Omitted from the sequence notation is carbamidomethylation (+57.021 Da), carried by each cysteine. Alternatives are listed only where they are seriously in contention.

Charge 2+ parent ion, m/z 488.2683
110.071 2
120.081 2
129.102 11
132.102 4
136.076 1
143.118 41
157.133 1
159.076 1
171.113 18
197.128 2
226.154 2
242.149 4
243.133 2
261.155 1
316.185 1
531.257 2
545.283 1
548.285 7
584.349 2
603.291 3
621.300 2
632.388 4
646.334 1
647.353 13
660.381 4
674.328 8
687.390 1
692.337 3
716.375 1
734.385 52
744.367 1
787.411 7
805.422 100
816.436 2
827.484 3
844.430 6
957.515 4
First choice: GLASVRMEL (99%)
Mods: none; Monoisotopic mass: 974.5219 Da; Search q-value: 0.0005; Measured neutral mass: 974.522 Da; Residues the ladder does not order: G1-L2, M7-E8
Fragment annotation: 132.10 (y1); 143.12 (a2); 159.08 (internal-AS); 171.11 (b2); 242.15 (b3); 243.13 (y2-H2O); 531.26 (y4-NH3); 548.29 (y4); 584.35 (b6); 647.35 (y5); 716.38 (y6-H2O); 734.39 (y6); 787.41 (y7-H2O); 805.42 (y7); 816.44 (a8); 844.43 (b8)

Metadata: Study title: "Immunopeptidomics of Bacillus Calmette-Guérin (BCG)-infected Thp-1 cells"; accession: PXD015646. Sample details: organism: Homo sapiens infected with Mycobacterium bovis BCG; strain: THP-1; material: macrophage-like cells (PMA-differentiated); treatment: infection with BCG-GFP; extract: HLA class I-bound peptides (W6/32 immunoprecipitation); fraction: pooled even HPLC fractions. These are peptides measured without any protease digest. For these measurements the instrument was Orbitrap Fusion Lumos.